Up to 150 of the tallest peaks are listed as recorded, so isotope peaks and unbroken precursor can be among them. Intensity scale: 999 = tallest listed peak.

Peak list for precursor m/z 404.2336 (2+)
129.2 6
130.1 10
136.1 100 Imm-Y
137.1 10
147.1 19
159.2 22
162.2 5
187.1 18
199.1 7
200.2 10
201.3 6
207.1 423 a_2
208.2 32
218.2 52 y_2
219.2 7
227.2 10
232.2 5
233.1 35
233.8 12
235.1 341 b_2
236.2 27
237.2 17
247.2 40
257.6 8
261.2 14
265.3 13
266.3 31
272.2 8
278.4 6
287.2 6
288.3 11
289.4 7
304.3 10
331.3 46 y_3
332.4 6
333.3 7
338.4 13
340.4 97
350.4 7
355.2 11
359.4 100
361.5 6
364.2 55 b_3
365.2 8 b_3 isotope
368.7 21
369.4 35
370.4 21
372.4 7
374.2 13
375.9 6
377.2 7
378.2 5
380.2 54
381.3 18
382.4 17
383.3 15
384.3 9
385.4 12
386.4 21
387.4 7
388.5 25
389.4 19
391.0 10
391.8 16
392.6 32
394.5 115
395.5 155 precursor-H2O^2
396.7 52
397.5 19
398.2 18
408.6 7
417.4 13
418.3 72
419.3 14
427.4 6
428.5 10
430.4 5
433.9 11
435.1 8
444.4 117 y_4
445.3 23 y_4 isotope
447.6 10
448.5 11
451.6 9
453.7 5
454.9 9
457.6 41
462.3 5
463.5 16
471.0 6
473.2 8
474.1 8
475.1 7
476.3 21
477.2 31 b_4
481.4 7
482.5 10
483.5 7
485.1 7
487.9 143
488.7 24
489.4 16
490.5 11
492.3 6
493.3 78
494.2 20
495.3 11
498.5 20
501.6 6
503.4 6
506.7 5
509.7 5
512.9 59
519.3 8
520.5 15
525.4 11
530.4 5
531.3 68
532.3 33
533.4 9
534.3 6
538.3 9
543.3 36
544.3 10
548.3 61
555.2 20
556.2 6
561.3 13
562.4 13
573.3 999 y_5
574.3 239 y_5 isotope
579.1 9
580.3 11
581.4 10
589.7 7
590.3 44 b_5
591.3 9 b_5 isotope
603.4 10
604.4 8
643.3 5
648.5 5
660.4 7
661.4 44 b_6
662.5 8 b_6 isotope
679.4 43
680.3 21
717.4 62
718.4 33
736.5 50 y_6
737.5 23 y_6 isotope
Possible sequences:
#1 AYELLAK (high)
Modified residues: none
Chemical formula: C38H62N8O11
Monoisotopic mass: 806.4538 Da
Mass error: -1.4 ppm
Intensity explained: 52%
Bond coverage: 6 of 6
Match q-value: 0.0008
Neutral mass: 806.453 Da

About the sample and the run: Organism: Magallana gigas. Experimental condition: material: gill mitochondria; extract: phosphoprotein-enriched mitochondrial proteins. Cleaved with trypsin. Fragments were measured at unit resolution, so match them within 0.5 m/z.